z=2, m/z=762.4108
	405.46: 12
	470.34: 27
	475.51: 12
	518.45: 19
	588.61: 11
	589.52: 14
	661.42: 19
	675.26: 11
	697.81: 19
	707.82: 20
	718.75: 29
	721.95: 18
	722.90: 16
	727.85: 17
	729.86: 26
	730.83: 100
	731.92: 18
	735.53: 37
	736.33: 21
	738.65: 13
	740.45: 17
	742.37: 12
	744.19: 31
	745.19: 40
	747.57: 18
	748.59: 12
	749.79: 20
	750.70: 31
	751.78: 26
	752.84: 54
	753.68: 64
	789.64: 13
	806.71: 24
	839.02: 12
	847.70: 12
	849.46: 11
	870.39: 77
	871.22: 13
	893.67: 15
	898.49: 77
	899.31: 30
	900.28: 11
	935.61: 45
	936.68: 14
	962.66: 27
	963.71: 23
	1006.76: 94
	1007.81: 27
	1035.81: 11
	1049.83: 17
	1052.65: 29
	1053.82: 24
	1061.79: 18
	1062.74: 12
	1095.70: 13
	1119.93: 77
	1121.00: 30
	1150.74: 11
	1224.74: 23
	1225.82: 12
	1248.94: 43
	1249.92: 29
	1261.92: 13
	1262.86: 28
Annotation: 405.46 = b3, 475.51 = y5, 518.45 = b4, 588.61 = y6, 589.52 = b5, 735.53 = y7, 753.68 = precursor-H2O^2, 789.64 = b7, 806.71 = y8, 935.61 = y9, 1006.76 = y10, 1007.81 = y10 13C, 1049.83 = b9, 1119.93 = y11, 1121.00 = y11 13C, 1248.94 = y12, 1249.92 = y12 13C
Peptide: M[+15.9949]KEIAEAFLGATVK 99%
Mods: oxidation on M1; Molecular formula: C68H114N16O21S; Calculated mass: 1522.8065 Da; Precursor mass error: +0.3 ppm; Observed mass: 1522.807 Da; Residues the ladder does not order: M1-K2, G10-K14

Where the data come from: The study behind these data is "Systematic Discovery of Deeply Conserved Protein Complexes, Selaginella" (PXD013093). Sampled organism(s): Selaginella moellendorffii. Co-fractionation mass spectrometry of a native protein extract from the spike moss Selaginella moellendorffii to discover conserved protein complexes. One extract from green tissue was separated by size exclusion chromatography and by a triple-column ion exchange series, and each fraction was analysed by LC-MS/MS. Sample conditions: run type: fraction series; material: green tissue; extract: native protein extract, size exclusion chromatography; fraction: SEC fraction 12. enzyme=trypsin. Acquired on Orbitrap Fusion Lumos. MS2 resolution: low (0.5 m/z tolerance).